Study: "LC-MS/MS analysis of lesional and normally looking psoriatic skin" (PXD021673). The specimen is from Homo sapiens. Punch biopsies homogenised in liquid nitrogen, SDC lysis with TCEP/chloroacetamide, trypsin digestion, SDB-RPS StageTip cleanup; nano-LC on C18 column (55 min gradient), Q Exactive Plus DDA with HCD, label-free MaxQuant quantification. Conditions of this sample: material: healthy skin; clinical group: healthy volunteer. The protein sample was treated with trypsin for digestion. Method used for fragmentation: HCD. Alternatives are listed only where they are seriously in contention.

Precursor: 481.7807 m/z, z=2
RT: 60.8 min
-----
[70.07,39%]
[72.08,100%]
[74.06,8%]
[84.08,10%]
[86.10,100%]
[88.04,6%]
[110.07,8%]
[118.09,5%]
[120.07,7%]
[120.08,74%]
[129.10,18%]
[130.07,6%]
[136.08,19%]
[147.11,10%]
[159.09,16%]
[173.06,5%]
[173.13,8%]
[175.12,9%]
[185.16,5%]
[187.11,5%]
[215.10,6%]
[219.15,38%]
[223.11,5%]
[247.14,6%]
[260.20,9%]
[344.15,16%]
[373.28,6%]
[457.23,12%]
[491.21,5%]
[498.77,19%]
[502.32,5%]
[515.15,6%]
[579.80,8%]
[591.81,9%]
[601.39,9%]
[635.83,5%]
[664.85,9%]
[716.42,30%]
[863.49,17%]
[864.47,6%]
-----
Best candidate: VFDVELLK, 0.99
Elemental formula: C46H75N9O13; Calculated mass: 961.5484 Da; Mass error: -1.6 ppm; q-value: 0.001; Measured neutral mass: 961.547 Da; Order not fixed by the main ion series: none
Identified fragments:
-----
[70.07,39%] none
[72.08,100%] imm(V)
[74.06,8%] none
[84.08,10%] imm(K-NH3)
[86.10,100%] imm(L/I)
[88.04,6%] imm(D)
[110.07,8%] none
[118.09,5%] none
[120.07,7%] none
[120.08,74%] imm(F)
[129.10,18%] y(1)-H2O
[130.07,6%] none
[136.08,19%] none
[147.11,10%] y(1)
[159.09,16%] none
[173.06,5%] none
[173.13,8%] none
[175.12,9%] none
[185.16,5%] none
[187.11,5%] internal-DV-CO
[215.10,6%] internal-DV
[219.15,38%] a(2)
[223.11,5%] none
[247.14,6%] b(2)
[260.20,9%] y(2)
[344.15,16%] internal-DVE
[373.28,6%] y(3)
[457.23,12%] internal-DVEL
[491.21,5%] internal-FDVE
[498.77,19%] none
[502.32,5%] y(4)
[515.15,6%] none
[579.80,8%] none
[591.81,9%] none
[601.39,9%] y(5)
[635.83,5%] none
[664.85,9%] none
[716.42,30%] y(6)
[863.49,17%] y(7)
[864.47,6%] none
-----